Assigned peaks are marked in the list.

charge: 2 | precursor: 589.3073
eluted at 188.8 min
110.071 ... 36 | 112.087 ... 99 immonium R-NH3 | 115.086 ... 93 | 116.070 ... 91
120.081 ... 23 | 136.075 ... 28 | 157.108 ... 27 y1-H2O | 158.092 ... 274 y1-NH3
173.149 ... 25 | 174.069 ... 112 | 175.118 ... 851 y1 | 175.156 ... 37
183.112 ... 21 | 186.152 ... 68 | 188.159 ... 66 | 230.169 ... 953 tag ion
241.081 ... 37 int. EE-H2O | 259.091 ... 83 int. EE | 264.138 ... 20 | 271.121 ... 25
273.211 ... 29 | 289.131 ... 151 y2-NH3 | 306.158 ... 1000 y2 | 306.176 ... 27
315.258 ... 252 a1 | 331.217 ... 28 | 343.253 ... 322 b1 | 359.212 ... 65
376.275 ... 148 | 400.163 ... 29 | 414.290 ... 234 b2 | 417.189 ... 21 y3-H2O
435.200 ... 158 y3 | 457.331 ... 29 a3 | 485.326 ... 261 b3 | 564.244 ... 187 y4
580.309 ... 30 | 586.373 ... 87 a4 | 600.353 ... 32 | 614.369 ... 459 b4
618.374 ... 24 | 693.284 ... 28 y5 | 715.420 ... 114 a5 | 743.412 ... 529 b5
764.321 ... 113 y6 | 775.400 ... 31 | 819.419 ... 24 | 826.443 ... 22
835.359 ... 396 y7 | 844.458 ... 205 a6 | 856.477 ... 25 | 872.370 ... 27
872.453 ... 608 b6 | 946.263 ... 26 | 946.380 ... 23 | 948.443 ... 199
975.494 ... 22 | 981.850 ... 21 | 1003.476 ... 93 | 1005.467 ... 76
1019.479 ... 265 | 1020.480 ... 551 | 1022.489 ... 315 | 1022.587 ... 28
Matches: {"(tmt)-LAAEEEMR": 0.99}
Mods: a TMT 6/10/11-plex tag on the N-terminus | Elemental formula: C46[13C]4H85N12[15N]O17S | Calculated mass: 1176.6012 Da | Mass error: -0.9 ppm | Share of listed intensity explained: 73% | Neutral mass: 1176.600 Da | Residues the ladder does not order: none

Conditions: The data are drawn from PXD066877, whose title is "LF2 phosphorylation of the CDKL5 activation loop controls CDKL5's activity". Sample species: Chlamydomonas reinhardtii. Conditions of this sample: method: TMT 6-plex, Q Exactive Plus. Digestion: trypsin. The technique used to fragment the peptides was HCD.